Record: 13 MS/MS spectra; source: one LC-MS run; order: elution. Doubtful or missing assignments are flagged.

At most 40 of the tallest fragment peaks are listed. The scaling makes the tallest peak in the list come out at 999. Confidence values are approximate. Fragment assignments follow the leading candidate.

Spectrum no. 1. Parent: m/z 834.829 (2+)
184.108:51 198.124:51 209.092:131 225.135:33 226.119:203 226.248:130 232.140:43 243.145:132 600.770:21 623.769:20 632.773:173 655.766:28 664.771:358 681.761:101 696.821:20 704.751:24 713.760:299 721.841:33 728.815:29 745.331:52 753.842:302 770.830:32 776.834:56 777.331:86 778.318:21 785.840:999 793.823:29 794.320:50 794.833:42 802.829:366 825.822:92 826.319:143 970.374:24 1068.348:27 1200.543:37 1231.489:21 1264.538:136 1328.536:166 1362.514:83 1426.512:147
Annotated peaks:
mz,ion
232.140,y2 +GR
1068.348,y10
1426.512,y14
713.760,y14++
243.145,b2 +NK
970.374,y10-H3PO4
1231.489,y13-H3PO4
1328.536,y14-H3PO4
1362.514,y14-CH4SO
664.771,y14-H3PO4++
681.761,y14-CH4SO++
704.751,y14-H2O++
728.815,y15-H3PO4++
225.135,b2-H2O
226.119,b2-NH3
785.840,p-H3PO4++
802.829,p-CH4SO++
825.822,p-H2O++
826.319,p-NH3++
Sequence: NKPGGFSSM[Oxidation]GSM[Oxidation]GS[Phospho]GR (confidence 0.35) / NKPGGFSSM[Oxidation]GS[Phospho]M[Oxidation]GSGR (confidence 0.25) / NKPGGFSS[Phospho]M[Oxidation]GSM[Oxidation]GSGR (confidence 0.15) / NKPGGFS[Phospho]SM[Oxidation]GSM[Oxidation]GSGR (confidence 0.15)

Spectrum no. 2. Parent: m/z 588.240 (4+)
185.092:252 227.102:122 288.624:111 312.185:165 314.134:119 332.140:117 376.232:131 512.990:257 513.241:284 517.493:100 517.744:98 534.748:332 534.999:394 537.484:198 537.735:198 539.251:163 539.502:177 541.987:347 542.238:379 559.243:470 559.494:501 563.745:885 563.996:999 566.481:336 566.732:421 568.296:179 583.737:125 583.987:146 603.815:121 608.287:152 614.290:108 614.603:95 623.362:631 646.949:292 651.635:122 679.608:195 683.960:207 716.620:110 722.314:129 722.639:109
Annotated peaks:
mz,ion
623.362,y5
312.185,y5++
376.232,y6++ +K
679.608,y17+++
566.481,y19++++ +PE
185.092,b2 +SP
314.134,b3 +E
332.140,b6++ +PHD
568.296,y10-H3PO4++
603.815,y11-H3PO4++
563.745,p-H3PO4++++
583.737,p-H2O++++
583.987,p-NH3++++
563.996,p-H3PO4++++ M+1
566.732,y19++++ M+1
Sequence: SPEPHDS[Phospho]SEADS[Phospho]AEKPTHIR (confidence 0.55) / SPEPHDSS[Phospho]EADS[Phospho]AEKPTHIR (confidence 0.35)

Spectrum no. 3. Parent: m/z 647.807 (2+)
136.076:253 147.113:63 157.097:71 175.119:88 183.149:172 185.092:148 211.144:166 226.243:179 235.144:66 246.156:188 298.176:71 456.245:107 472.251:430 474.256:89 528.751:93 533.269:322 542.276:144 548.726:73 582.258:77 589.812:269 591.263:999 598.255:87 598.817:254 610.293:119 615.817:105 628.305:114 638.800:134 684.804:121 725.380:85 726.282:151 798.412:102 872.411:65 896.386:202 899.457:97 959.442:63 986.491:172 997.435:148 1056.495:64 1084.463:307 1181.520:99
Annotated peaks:
mz,ion
175.119,y1 +R
246.156,y2 +A
472.251,y4 +PE
726.282,y6 +SS[Phospho]
896.386,y8 +GL
997.435,y9 +T
1084.463,y10 +S
1181.520,y11 +P
591.263,y11++
211.144,b2 +IP
298.176,b3 +S
456.245,b5 +TG
628.305,y6-H3PO4
798.412,y8-H3PO4
899.457,y9-H3PO4
986.491,y10-H3PO4
542.276,y11-H3PO4++
582.258,y11-H2O++
725.380,b8-H3PO4
183.149,a2
598.817,p-H3PO4++
638.800,p-H2O++
157.097,internal PS-CO
185.092,internal PS
Sequence: IPSTGLSS[Phospho]PEAR (confidence 0.65) / IPSTGLS[Phospho]SPEAR (confidence 0.30)

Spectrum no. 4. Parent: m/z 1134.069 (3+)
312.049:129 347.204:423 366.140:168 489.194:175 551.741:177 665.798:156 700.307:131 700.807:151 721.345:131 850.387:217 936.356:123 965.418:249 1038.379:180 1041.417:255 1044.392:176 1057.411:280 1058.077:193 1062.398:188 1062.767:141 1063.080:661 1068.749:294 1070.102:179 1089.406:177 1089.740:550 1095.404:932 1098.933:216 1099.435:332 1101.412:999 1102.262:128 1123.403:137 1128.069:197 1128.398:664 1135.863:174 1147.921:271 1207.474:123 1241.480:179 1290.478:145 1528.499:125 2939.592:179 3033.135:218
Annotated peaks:
mz,ion
347.204,y3 +TAR
721.345,y7
850.387,y8 +E
965.418,y9 +D
551.741,y10++ +H
665.798,y12++ +VE
1147.921,y20++
489.194,b5
700.307,y13-H3PO4++
1041.417,y19-H3PO4++
1098.933,y20-H3PO4++
1101.412,p-H3PO4+++
1128.069,p-H2O+++
1128.398,p-NH3+++
700.807,y13-H3PO4++ M+1
1099.435,y20-H3PO4++ M+1
Sequence: TASNDES[Phospho]SSFDGHDEEDS[Phospho]VEHDESTADTAR (confidence 0.40) / TASNDESS[Phospho]SFDGHDEEDS[Phospho]VEHDESTADTAR (confidence 0.30) / TASNDESSS[Phospho]FDGHDEEDS[Phospho]VEHDESTADTAR (confidence 0.10)

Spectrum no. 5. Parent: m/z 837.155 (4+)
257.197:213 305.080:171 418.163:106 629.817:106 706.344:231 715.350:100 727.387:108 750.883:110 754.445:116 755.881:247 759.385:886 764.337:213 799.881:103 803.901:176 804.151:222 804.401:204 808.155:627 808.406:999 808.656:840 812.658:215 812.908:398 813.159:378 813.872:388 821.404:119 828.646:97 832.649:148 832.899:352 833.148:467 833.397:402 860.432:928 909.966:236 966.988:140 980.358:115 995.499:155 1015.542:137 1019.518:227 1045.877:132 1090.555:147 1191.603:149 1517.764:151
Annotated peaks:
mz,ion
1019.518,y9
1090.555,y10 +A
1191.603,y11 +T
1517.764,y14 +PTQ
759.385,y14++
860.432,y16++ +TT
909.966,y17++ +V
966.988,y18++ +N
995.499,y19++ +G
257.197,b2 +KK
754.445,b7
1015.542,b10 +SSS
764.337,b15++
813.872,b16++ +V
727.387,y6-NH3
629.817,b13-H3PO4++
715.350,b15-H3PO4++
812.658,p-H3PO4++++
832.649,p-H2O++++
832.899,p-NH3++++
812.908,p-H3PO4++++ M+1
813.159,p-H3PO4++++ M+2
833.148,p-NH3++++ M+1
833.397,p-NH3++++ M+2
Sequence: KKPEASLSSSS[Phospho]SSGNVTTPTQTASTSHLM[Oxidation]TVK (confidence 0.35) / KKPEASLSSSSS[Phospho]SGNVTTPTQTASTSHLM[Oxidation]TVK (confidence 0.20) / KKPEASLSSSSSS[Phospho]GNVTTPTQTASTSHLM[Oxidation]TVK (confidence 0.20) / KKPEASLS[Phospho]SSSSSGNVTTPTQTASTSHLM[Oxidation]TVK (confidence 0.05)

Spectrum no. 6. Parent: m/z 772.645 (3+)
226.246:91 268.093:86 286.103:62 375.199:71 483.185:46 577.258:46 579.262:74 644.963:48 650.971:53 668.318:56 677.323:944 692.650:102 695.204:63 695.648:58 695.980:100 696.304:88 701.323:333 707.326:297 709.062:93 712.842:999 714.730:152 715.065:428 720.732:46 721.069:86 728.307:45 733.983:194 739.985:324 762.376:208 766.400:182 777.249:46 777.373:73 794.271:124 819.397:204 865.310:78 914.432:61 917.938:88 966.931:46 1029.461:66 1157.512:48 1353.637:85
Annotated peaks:
mz,ion
375.199,y3 +AER
577.258,y5 +SD
777.373,y7 +SL
914.432,y8 +H
1029.461,y9 +D
1157.512,y10 +Q
579.262,y10++
1353.637,y12 +PV
677.323,y12++
712.842,y13++ +A
762.376,y14++ +V
819.397,y15++ +N
966.931,y17++ +S[Phospho]Q
668.318,y12-H2O++
917.938,y17-H3PO4++
286.103,b3-H3PO4
695.204,b6-H3PO4
794.271,b7-H3PO4
865.310,b8-H3PO4
739.985,p-H3PO4+++
Sequence: S[Phospho]TDS[Phospho]QNVAPVQDHSLSDAER (confidence 0.85) / ST[Phospho]DS[Phospho]QNVAPVQDHSLSDAER (confidence 0.15)
Order not fixed by the main ion series: S1-D3, S4-Q5, P9-V10, S14-L15, S16-D17, A18-R20

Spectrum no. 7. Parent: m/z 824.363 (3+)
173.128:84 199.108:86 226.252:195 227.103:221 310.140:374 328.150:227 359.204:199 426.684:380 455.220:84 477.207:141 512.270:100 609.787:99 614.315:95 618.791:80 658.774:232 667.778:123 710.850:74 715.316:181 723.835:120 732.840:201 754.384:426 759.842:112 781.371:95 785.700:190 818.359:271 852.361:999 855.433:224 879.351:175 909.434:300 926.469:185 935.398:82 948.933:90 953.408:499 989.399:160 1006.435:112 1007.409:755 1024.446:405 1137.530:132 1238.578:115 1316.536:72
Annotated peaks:
mz,ion
359.204,y3 +PSR
852.361,y7
426.684,y7++
953.408,y8 +T
477.207,y8++
1024.446,y9 +A
1137.530,y10 +L
1238.578,y11 +T
732.840,y13++ +PE
879.351,b7
1007.409,b8 +Q
667.778,b11++ +PET
759.842,b13++ +LA
754.384,y7-H3PO4
855.433,y8-H3PO4
935.398,y8-H2O
926.469,y9-H3PO4
1006.435,y9-H2O
723.835,y13-H2O++
781.371,b7-H3PO4
909.434,b8-H3PO4
989.399,b8-H2O
455.220,b8-H3PO4++
1316.536,b11-H2O
618.791,b11-H3PO4++
658.774,b11-H2O++
715.316,b12-H2O++
710.850,b13-H3PO4++
818.359,p-H2O+++
199.108,internal TP
227.103,internal PE
310.140,internal PET-H2O
328.150,internal PET
512.270,internal PETLA
Sequence: S[Phospho]PEKEEVQPETLATPTQS[Phospho]PSR (confidence 0.85) / S[Phospho]PEKEEVQPETLATPT[Phospho]QSPSR (confidence 0.05)
Order not fixed by the main ion series: S1-V7, P9-E10, P15-S18, P19-R21

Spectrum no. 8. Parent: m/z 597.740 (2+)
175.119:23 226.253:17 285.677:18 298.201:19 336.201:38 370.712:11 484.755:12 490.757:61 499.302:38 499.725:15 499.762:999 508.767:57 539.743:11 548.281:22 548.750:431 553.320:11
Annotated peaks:
mz,ion
175.119,y1 +R
285.677,y5-H3PO4++
336.201,y6-H3PO4++
548.750,p-H3PO4++
Sequence: [Gln->pyro-Glu]-QFS[Phospho]TGS[Phospho]LRR (confidence 0.55) / [Gln->pyro-Glu]-QFS[Phospho]TGS[Phospho]IRR (confidence 0.30)

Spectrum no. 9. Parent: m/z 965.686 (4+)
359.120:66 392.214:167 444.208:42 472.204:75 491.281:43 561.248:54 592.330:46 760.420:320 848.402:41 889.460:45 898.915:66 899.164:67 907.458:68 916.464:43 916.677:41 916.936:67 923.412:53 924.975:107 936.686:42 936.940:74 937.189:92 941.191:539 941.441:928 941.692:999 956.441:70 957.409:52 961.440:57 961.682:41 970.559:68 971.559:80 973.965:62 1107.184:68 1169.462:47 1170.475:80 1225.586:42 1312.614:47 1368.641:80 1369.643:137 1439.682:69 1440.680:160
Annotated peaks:
mz,ion
973.965,y18++
444.208,b5
957.409,b19++
916.936,y17-NH3++
924.975,y18-H3PO4++
1368.641,b28-H2O++
941.191,p-H3PO4++++
961.440,p-NH3++++
941.441,p-H3PO4++++ M+1
941.692,p-H3PO4++++ M+2
Sequence: VASDAADESEHSSEQGQGKPLANSLSSAHLQSMGT[Phospho]PR (confidence 0.15) / VASDAADESEHSSEQGQGKPLANSLSS[Phospho]AHLQSMGTPR (confidence 0.15) / VASDAADESEHSSEQGQGKPLANSLSSAHLQS[Phospho]MGTPR (confidence 0.10) / VASDAADESEHSSEQGQGKPLANSLS[Phospho]SAHLQSMGTPR (confidence 0.10)

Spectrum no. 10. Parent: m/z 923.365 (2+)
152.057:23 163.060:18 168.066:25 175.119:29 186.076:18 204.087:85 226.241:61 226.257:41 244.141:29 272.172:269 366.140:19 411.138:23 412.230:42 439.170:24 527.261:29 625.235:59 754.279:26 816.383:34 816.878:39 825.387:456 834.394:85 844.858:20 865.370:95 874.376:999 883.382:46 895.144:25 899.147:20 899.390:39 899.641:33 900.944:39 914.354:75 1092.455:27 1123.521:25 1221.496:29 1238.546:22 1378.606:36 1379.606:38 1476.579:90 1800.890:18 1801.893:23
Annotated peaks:
mz,ion
175.119,y1 +R
272.172,y2 +P
439.170,y3 +S[Phospho]
1092.455,y9
1221.496,y10 +E
244.141,b2 +SR
411.138,b3 +S[Phospho]
625.235,b5 +VD
754.279,b6 +E
1123.521,y10-H3PO4
1238.546,y11-H3PO4
412.230,b4-H3PO4
527.261,b5-H3PO4
1476.579,b13-H3PO4
874.376,p-H3PO4++
914.354,p-H2O++
Sequence: SRS[Phospho]VDESFANSFS[Phospho]PR (confidence 0.85) / S[Phospho]RSVDESFANSFS[Phospho]PR (confidence 0.15)
Order not fixed by the main ion series: S1-R2, V4-D5, S7-F12

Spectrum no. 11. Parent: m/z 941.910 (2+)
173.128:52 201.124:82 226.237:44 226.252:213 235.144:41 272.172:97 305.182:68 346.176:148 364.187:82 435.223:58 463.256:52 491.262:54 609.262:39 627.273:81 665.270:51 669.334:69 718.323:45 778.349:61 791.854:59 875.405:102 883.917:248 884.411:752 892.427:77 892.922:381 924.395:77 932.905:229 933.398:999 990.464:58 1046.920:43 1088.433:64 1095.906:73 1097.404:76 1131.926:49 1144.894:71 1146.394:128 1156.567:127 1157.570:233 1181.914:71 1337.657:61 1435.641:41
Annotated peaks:
mz,ion
305.182,y3 +GTK
491.262,y4 +W
1088.433,y9
1435.641,y12 +PHL
718.323,y12++
791.854,y13++ +F
990.464,y9-H3PO4
1337.657,y12-H3PO4
669.334,y12-H3PO4++
665.270,b6-NH3
778.349,b7-NH3
892.922,p-H3PO4++
932.905,p-H2O++
933.398,p-NH3++
Sequence: QGDFPHLTSQNS[Phospho]WGTK (confidence 0.50) / QGDFPHLTS[Phospho]QNSWGTK (confidence 0.25) / QGDFPHLT[Phospho]SQNSWGTK (confidence 0.15)

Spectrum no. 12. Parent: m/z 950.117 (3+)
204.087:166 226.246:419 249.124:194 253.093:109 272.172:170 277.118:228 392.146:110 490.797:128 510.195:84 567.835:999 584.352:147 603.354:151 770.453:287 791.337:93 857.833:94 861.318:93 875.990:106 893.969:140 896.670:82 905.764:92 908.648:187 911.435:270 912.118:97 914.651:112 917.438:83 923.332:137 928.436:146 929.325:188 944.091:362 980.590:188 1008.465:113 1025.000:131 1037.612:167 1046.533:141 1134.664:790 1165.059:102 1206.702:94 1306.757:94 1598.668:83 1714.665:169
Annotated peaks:
mz,ion
272.172,y2 +PR
584.352,y5 +AQL
770.453,y7 +SV
980.590,y9 +PI
490.797,y9++
1037.612,y10 +G
1134.664,y11 +P
567.835,y11++
603.354,y12++ +A
1306.757,y13 +T
1165.059,y23++
277.118,b2 +FE
392.146,b3 +D
1714.665,b16
857.833,b16++
249.124,a2
Sequence: FEDQSETSSS[Phospho]HGGITAPGPISVAQLPR (confidence 0.25) / FEDQS[Phospho]ETSSSHGGITAPGPISVAQLPR (confidence 0.20) / FEDQSETSS[Phospho]SHGGITAPGPISVAQLPR (confidence 0.20) / FEDQSETS[Phospho]SSHGGITAPGPISVAQLPR (confidence 0.15)

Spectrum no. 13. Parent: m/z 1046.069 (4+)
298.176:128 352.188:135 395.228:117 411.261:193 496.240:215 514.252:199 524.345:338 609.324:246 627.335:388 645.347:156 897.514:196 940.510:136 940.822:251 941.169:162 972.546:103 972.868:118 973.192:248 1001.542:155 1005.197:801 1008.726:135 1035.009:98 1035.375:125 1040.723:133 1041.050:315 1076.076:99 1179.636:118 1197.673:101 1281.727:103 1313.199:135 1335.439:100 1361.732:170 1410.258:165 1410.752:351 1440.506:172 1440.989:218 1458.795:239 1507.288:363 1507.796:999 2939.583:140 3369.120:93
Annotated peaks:
mz,ion
897.514,y8
1281.727,y12
1313.199,y25++
1361.732,y26++ +P
1410.258,y27++ +P
940.510,y27+++
1458.795,y28++ +P
972.868,y28+++
1507.288,y29++ +P
1005.197,y29+++
1179.636,y34+++
645.347,b6
514.252,b5-H2O
627.335,b6-H2O
298.176,internal IPS
395.228,internal PLSP
411.261,internal IPSI
524.345,internal PSIIL
1410.752,y27++ M+1
1507.796,y29++ M+1
Sequence: SIETTIPSIILPPPPPGPLSPVTTAQKS[Phospho]PSSLPPSLSLQR (confidence 0.45) / SIETTIPSIILPPPPPGPLS[Phospho]PVTTAQKSPSSLPPSLSLQR (confidence 0.05)

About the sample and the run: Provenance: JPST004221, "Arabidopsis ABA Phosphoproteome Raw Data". Derived from Arabidopsis thaliana. Experimental condition: strain: Col-0; genotype: wild type; material: root; treatment: abscisic acid (ABA); dose: 50 µM; time: 0 min; extract: phosphopeptide enrichment (HAMMOC). For digestion, trypsin was used. Recorded with HCD fragmentation (instrument: Q Exactive).